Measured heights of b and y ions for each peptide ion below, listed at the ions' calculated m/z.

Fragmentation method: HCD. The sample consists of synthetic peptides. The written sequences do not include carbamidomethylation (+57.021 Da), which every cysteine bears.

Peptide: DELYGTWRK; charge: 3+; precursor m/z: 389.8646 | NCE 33
[147.1128] 500 [y1];
[245.0768] 250 [b2];
[295.6741] 75 [y4^2+];
[303.2139] 125 [y2];
[324.1848] 187 [y5^2+];
[405.7165] 262 [y6^2+];
[462.2585] 75 [y7^2+];
[489.2932] 237 [y3];
[590.3409] 212 [y4];
[647.3624] 999 [y5];
[810.4257] 337 [y6]

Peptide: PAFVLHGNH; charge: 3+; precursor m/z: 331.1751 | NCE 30
[156.0768] 999 [y1];
[169.0972] 609 [b2];
[232.6037] 440 [y4^2+];
[270.1197] 280 [y2];
[289.1457] 260 [y5^2+];
[316.1656] 799 [b3];
[327.1411] 829 [y3];
[338.6799] 200 [y6^2+];
[415.2340] 160 [b4];
[464.2000] 859 [y4];
[577.2841] 519 [y5];
[676.3525] 290 [y6]

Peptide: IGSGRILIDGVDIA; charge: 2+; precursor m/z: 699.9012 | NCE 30
[171.1128] 80 [b2];
[203.1390] 200 [y2];
[258.1448] 20 [b3];
[318.1660] 30 [y3];
[349.2214] 10 [b7^2+];
[463.2769] 90 [b9^2+];
[471.2674] 50 [b5];
[491.7876] 130 [b10^2+];
[541.3218] 60 [b11^2+];
[584.3515] 70 [b6];
[598.8353] 609 [b12^2+];
[655.3774] 20 [b13^2+];
[697.4355] 260 [b7];
[810.5196] 410 [b8];
[925.5466] 240 [b9];
[982.5680] 220 [b10];
[1081.6365] 230 [b11];
[1196.6633] 999 [b12];
[1285.7111] 20 [y13]

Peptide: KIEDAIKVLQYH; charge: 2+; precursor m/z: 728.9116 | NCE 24
[156.0768] 999 [y1];
[242.1863] 80 [b2];
[319.1401] 430 [y2];
[371.2289] 100 [b3];
[447.1987] 140 [y3];
[486.2558] 210 [b4];
[543.8007] 30 [y9^2+];
[557.2930] 110 [b5];
[560.2827] 220 [y4];
[608.3220] 370 [y10^2+];
[651.3768] 120 [b11^2+];
[659.3511] 170 [y5];
[664.8641] 380 [y11^2+];
[670.3770] 290 [b6];
[787.4461] 280 [y6];
[798.4720] 130 [b7];
[897.5404] 140 [b8];
[900.5302] 120 [y7];
[971.5673] 160 [y8];
[1010.6245] 130 [b9];
[1086.5942] 120 [y9];
[1138.6830] 210 [b10];
[1215.6368] 170 [y10];
[1301.7463] 270 [b11];
[1328.7208] 40 [y11]

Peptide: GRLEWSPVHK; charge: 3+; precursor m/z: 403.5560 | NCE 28
[147.1128] 70 [y1];
[214.1299] 100 [b2];
[228.6319] 10 [b4^2+];
[240.6501] 270 [y4^2+];
[284.1717] 649 [y2];
[321.6715] 60 [b5^2+];
[327.2139] 120 [b3];
[365.1876] 30 [b6^2+];
[377.2057] 10 [y6^2+];
[383.2401] 150 [y3];
[456.2565] 999 [b4];
[480.2929] 969 [y4];
[498.2691] 60 [y8^2+];
[567.3250] 310 [y5];
[642.3358] 370 [b5];
[729.3679] 160 [b6];
[753.4042] 40 [y6];
[925.4890] 30 [b8]

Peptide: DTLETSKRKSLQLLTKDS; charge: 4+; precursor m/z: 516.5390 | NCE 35
[106.0499] 110 [y1];
[217.0819] 460 [b2];
[221.0768] 210 [y2];
[225.6134] 10 [y4^2+];
[282.1554] 40 [y5^2+];
[330.1660] 20 [b3];
[349.1718] 200 [y3];
[450.2195] 340 [y4];
[459.2687] 30 [y8^2+];
[501.9666] 30 [y13^3+];
[502.7848] 10 [y9^2+];
[535.6492] 250 [y14^3+];
[538.6456] 20 [b14^3+];
[563.3035] 220 [y5];
[578.6634] 569 [y15^3+];
[615.0264] 20 [b16^3+];
[616.3581] 999 [y16^3+];
[644.8828] 10 [y11^2+];
[650.0406] 60 [y17^3+];
[653.3688] 40 [b17^3+];
[676.3876] 110 [y6];
[694.3806] 50 [b12^2+];
[708.9303] 20 [y12^2+];
[752.4463] 40 [y13^2+];
[802.9702] 100 [y14^2+];
[867.4915] 40 [y15^2+]

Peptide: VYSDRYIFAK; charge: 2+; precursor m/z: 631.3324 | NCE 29
[147.1128] 969 [y1];
[218.1499] 869 [y2];
[365.2183] 539 [y3];
[392.6848] 60 [b6^2+];
[399.2371] 110 [y6^2+];
[621.2991] 190 [b5];
[784.3624] 440 [b6];
[797.4669] 170 [y6];
[897.4465] 929 [b7];
[912.4938] 200 [y7];
[1044.5149] 999 [b8];
[1115.5520] 979 [b9]